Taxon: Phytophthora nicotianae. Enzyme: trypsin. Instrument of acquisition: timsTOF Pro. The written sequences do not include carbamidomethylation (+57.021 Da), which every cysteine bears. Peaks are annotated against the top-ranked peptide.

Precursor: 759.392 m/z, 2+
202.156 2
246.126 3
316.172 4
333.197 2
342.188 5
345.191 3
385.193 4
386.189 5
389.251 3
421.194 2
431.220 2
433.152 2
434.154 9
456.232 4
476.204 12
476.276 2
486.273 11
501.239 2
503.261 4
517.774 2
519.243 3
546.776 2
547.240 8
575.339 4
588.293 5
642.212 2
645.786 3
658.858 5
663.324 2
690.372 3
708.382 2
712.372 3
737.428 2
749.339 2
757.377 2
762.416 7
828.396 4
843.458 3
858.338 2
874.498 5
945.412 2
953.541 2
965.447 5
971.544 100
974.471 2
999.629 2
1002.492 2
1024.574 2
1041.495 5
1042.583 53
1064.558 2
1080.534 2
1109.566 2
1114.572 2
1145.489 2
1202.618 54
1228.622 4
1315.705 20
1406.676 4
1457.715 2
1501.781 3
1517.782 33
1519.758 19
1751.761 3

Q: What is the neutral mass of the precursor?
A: 1516.769 Da, which is the difference m/z − 1.00728 multiplied by 2.

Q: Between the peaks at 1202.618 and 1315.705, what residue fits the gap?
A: The interval measures 113.087 and matches leucine or isoleucine (L/I), residue mass 113.084.

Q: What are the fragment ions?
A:
| m/z | ion |
|---|---|
| 476.276 | y4 |
| 575.339 | y5 +V |
| 690.372 | y6 +D |
| 874.498 | y8 +LA |
| 971.544 | y9 +P |
| 486.273 | y9 2+ |
| 1042.583 | y10 +A |
| 1202.618 | y11 +C |
| 1315.705 | y12 +I |
| 316.172 | b3 +AMI |
| 476.204 | b4 +C |
| 547.240 | b5 +A |
| 757.377 | b7 +PL |
| 953.541 | y9-H2O |
| 1024.574 | y10-H2O |
| 519.243 | a5 |
| 1517.782 | p |

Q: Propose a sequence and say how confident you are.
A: AMICAPLADVSELK
P(correct): 99%

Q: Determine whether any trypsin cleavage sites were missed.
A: No, none.